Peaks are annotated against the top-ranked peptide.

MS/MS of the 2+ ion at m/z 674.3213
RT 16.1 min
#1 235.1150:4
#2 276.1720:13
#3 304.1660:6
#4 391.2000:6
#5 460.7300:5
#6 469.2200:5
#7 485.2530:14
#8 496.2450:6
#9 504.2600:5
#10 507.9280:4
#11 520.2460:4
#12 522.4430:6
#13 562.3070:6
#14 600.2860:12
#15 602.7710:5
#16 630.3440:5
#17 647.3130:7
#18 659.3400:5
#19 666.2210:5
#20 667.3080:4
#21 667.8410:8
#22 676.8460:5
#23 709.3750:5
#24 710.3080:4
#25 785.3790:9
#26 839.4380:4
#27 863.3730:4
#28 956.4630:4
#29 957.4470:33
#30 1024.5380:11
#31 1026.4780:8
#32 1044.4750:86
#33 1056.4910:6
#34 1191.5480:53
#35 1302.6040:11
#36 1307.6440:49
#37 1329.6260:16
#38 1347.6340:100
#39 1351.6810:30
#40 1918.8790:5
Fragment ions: 485.2530 y3, 600.2860 y4, 957.4470 y8, 1044.4750 y9, 1191.5480 y10, 304.1660 b2, 391.2000 b3, 1026.4780 y9-H2O, 276.1720 a2, 1347.6340 parent
Rank 1: [Carbamidomethyl]-VFSGDGKDFYR - probable
Modified residues: carbamidomethylation on the N-terminus | Elemental formula: C61H86N16O19 | Calculated monoisotopic mass: 1346.6255 Da | Precursor mass error: +1.9 ppm | Matched intensity: 57% | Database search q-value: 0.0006 | Protein match: Complement component C7 (C7, P10643) | Order not fixed by the main ion series: G4-K7, F9-R11

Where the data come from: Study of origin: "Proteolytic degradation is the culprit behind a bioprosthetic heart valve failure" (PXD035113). The sample under study is from Homo sapiens. The proteins had been digested by trypsin. The instrument used was maXis.